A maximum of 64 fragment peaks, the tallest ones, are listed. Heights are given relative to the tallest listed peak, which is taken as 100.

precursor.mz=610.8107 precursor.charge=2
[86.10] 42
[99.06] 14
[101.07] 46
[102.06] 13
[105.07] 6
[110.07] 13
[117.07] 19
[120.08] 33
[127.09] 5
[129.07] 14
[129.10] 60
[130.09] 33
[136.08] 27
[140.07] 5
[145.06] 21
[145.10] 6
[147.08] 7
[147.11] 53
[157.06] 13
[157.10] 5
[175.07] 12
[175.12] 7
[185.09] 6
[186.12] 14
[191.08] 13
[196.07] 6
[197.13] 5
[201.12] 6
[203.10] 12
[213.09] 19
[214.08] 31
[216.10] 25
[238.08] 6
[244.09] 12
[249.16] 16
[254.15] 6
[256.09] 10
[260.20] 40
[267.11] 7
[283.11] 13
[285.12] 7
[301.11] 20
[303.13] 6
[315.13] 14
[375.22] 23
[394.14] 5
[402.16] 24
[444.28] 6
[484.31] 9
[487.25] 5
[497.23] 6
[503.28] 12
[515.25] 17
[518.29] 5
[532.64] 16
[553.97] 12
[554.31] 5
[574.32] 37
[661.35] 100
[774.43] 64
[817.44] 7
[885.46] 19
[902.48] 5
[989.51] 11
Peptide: GSSSQLSAQDLK
Probability: 99%
Chemical formula: C49H85N15O21
Monoisotopic mass: 1219.6044 Da
Error: +2.0 ppm
Explained intensity: 66%
Residues the ladder does not order: G1-S2, S3-Q5
Explained peaks: 147.11 is y1 +K | 260.20 is y2 +L | 375.22 is y3 +D | 503.28 is y4 +Q | 574.32 is y5 +A | 661.35 is y6 +S | 774.43 is y7 +L | 145.06 is b2 +GS | 129.10 is y1-H2O | 130.09 is y1-NH3 | 885.46 is y8-NH3 | 214.08 is b3-H2O | 301.11 is b4-H2O | 117.07 is a2 | 147.08 is internal SS-CO | 157.06 is internal SS-H2O | 175.07 is internal SS | 201.12 is internal LS | 216.10 is internal SQ | 244.09 is internal QD | 285.12 is internal SSQ-H2O | 303.13 is internal SSQ | 315.13 is internal AQD | 402.16 is internal SAQD | 86.10 is Imm-L/I | 101.07 is Imm-Q

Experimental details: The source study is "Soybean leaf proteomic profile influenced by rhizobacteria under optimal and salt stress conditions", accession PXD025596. The sample was obtained from Glycine max. Recorded for this sample: material: leaf; setting: growth chamber, vermiculite; time: 28 days after planting. The protein sample was treated with trypsin for digestion. The instrument in this experiment was Q Exactive HF.